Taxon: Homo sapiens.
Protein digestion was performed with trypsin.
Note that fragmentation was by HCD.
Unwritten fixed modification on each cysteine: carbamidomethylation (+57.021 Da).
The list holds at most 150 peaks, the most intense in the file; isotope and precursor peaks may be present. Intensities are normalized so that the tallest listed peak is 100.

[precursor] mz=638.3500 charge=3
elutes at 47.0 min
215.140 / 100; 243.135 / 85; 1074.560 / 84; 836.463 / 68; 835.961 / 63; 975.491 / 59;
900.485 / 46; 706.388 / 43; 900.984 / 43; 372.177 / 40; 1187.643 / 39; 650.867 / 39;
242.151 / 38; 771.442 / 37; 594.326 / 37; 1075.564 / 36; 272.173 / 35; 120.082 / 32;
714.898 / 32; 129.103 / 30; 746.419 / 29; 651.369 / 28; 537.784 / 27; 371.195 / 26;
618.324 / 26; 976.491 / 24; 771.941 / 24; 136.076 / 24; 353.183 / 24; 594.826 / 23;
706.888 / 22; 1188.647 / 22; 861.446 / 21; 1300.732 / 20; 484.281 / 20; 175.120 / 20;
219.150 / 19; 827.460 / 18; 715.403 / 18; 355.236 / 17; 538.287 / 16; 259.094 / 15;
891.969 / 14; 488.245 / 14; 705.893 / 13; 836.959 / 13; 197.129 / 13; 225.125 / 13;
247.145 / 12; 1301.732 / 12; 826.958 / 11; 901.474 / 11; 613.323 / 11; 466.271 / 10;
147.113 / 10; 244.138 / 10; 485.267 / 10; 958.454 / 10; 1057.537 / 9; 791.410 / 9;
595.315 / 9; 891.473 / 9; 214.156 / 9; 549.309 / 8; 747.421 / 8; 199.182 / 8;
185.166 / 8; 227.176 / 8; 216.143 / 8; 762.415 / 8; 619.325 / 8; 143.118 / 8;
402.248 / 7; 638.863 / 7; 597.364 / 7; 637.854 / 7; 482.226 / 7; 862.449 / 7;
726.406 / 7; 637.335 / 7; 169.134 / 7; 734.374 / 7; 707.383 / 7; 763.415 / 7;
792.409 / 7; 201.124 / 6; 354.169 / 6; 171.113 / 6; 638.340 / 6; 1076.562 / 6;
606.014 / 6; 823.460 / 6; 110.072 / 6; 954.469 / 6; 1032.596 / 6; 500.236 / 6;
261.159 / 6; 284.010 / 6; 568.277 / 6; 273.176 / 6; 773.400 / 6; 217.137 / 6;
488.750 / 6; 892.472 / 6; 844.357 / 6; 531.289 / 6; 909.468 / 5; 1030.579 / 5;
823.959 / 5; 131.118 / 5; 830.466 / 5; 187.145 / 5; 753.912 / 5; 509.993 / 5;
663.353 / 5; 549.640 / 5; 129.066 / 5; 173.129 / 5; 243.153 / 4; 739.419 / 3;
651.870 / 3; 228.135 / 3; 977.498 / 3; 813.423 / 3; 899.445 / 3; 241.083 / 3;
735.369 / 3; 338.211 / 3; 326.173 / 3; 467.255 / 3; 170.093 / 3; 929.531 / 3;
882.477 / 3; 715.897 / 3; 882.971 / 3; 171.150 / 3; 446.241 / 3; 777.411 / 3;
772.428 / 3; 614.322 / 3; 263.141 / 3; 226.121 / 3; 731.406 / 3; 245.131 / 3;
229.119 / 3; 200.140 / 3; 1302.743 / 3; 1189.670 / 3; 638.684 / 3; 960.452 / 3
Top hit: IEELQLIVNDKSQ(+0.98)NLR
Confidence: very high, 98%
Mods: deamidation on Q13 | Elemental formula: C82H141N23O29 | Monoisotopic mass: 1912.0266 Da | Share of listed intensity explained: 76% | Protein's organism: Homo sapiens | Order taken from the database: none
Labelled peaks:
y1 175.120
int. LI-CO 199.182
int. NL-CO 200.140
int. LQ-CO 214.156
a2 215.140
a2 iso1 216.143
b2-H2O 225.125
int. LI 227.176
int. NL 228.135
int. EE-H2O 241.083
int. LQ 242.151
b2 243.135
int. LQ iso1 243.153
b2 iso1 244.138
int. EE 259.094
int. ELQ-H2O 353.183
b3-H2O 354.169
int. LQL 355.236
int. ELQ 371.195
b3 372.177
y3 402.248
b4-H2O 467.255
int. ELQL 484.281
b4 485.267
y8^2+ 488.245
y8^2+ iso1 488.750
int. EELQ 500.236
y4 531.289
y9^2+ 537.784
y9^2+ iso1 538.287
y10^2+ 594.326
y10^2+ iso1 594.826
b5-H2O 595.315
b5 613.323
b5 iso1 614.322
y5 618.324
y5 iso1 619.325
y11^2+ 650.867
y11^2+ iso1 651.369
y11^2+ iso2 651.870
y12-H2O^2+ 705.893
y12-NH3^2+ 706.388
y12-NH3^2+ iso1 706.888
y12-NH3^2+ iso2 707.383
y12^2+ 714.898
y12^2+ iso1 715.403
b6 726.406
y6 746.419
y6 iso1 747.421
y13^2+ 771.442
y13^2+ iso1 771.941
b14^2+ 813.423
y14-H2O^2+ 826.958
y14-H2O^2+ iso1 827.460
y14^2+ 835.961
y14^2+ iso1 836.463
y14^2+ iso2 836.959
y7 861.446
y7 iso1 862.449
y15-H2O^2+ 891.473
y15-NH3^2+ 891.969
y15-NH3^2+ iso1 892.472
y15^2+ 900.485
y15^2+ iso1 900.984
y8-NH3 958.454
y8 975.491
y8 iso1 976.491
y8 iso2 977.498
y9-NH3 1057.537
y9 1074.560
y9 iso1 1075.564
y9 iso2 1076.562
y10 1187.643
y10 iso1 1188.647
y11 1300.732
y11 iso1 1301.732
y11 iso2 1302.743
Apparently also in the isolation window: HPVSLEQYLM(+15.99)EGSYNK (3+), giving y1 147.113, y2 261.159, y5 568.277, b6 663.353, b7 791.410, y7 844.357, b8 954.469